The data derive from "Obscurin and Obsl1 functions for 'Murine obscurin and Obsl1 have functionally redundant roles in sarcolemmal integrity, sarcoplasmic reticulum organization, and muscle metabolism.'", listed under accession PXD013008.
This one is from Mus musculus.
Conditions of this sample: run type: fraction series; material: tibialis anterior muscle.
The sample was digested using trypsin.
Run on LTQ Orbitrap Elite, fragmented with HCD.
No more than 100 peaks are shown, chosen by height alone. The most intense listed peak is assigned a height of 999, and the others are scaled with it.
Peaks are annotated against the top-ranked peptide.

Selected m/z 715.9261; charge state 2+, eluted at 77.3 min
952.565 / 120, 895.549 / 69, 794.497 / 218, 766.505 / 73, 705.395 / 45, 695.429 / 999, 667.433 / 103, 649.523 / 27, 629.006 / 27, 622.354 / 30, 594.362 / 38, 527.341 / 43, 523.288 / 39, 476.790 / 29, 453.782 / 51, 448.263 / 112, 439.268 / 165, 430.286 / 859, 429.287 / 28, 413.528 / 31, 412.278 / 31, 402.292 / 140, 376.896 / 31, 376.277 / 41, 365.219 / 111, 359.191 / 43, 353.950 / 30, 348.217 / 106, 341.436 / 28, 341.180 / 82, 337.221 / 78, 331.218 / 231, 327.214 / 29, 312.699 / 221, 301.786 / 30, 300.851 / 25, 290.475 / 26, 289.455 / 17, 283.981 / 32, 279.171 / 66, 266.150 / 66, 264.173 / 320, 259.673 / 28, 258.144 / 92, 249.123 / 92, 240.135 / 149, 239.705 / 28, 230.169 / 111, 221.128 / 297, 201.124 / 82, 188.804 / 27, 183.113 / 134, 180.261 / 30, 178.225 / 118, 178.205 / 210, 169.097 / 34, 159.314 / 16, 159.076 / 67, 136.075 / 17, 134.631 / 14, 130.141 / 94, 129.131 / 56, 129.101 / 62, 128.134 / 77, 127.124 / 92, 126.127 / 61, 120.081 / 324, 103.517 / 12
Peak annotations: 120.08 immonium F, 126.13 reporter ion, 127.12 reporter ion, 128.13 reporter ion, 129.13 reporter ion, 130.14 reporter ion, 159.08 int(TG), 169.10 int(PA), 183.11 int(VT-H2O), 201.12 int(VT), 221.13 int(TF-CO), 230.17 intact tag, 240.14 int(VTG-H2O), 249.12 int(TF), 258.14 int(VTG), 266.15 int(PPA), 279.17 y2, 331.22 b1, 359.19 int(TGVT), 365.22 int(VPPA), 402.29 a2, 412.28 b2-H2O, 430.29 b2, 523.29 int(PPAVTG), 527.34 b3, 667.43 a5, 695.43 b5, 766.51 a6, 794.50 b6, 895.55 b7, 952.57 b8
Proposed sequence: [TMT6plex]-TVPPAVTGVTFL
Confidence: almost certain, 99%
Modified residues: a TMT 6/10/11-plex tag on the N-terminus; Monoisotopic mass: 1429.8384 Da; Mass error: -0.5 ppm; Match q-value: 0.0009; Species: Mus musculus; Order not shown by the fragments: P4-A5, V9-T10, F11-L12